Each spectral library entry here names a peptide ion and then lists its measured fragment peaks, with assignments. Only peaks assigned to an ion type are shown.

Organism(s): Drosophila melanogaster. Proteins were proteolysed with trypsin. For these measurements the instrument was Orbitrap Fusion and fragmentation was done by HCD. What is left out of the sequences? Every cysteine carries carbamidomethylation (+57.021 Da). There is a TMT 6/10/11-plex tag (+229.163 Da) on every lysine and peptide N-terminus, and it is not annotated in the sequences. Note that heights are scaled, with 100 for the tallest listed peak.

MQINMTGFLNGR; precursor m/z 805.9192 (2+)
> 120.081=45 (immonium F)
> 158.092=7 (y1-NH3)
> 175.119=23 (y1)
> 230.170=100 (whole tag)
> 329.157=7 (y3-NH3)
> 333.216=15 (a1)
> 361.210=15 (b1)
> 489.269=27 (b2)
> 716.397=22 (b4)
> 797.406=7 (parent-NH3(2+))
> 847.437=8 (b5)
> 895.444=10 (y8)
> 1005.508=21 (b7)
> 1009.484=14 (y9)
> 1152.579=7 (b8)
> 1250.627=15 (y11)
Probability correct: 99%

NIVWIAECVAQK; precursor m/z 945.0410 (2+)
> 133.043=7 (immonium C(cam))
> 159.091=10 (immonium W)
> 230.169=100 (whole tag)
> 316.218=6 (a1)
> 344.212=49 (b1)
> 376.276=35 (y1)
> 429.301=28 (a2)
> 457.297=75 (b2)
> 487.308=7 (y2-NH3)
> 504.334=20 (y2)
> 528.370=8 (a3)
> 556.366=68 (b3)
> 575.371=34 (y3)
> 714.452=6 (a4)
> 742.445=46 (b4)
> 834.469=19 (y5)
> 855.526=22 (b5)
> 926.567=11 (b6)
> 936.527=11 (parent-NH3(2+))
> 963.512=12 (y6)
> 1034.549=29 (y7)
> 1055.607=9 (b7)
> 1147.633=17 (y8)
> 1215.642=6 (b8)
> 1314.704=6 (b9)
> 1333.714=22 (y9)
> 1432.776=11 (y10)
Probability correct: 99%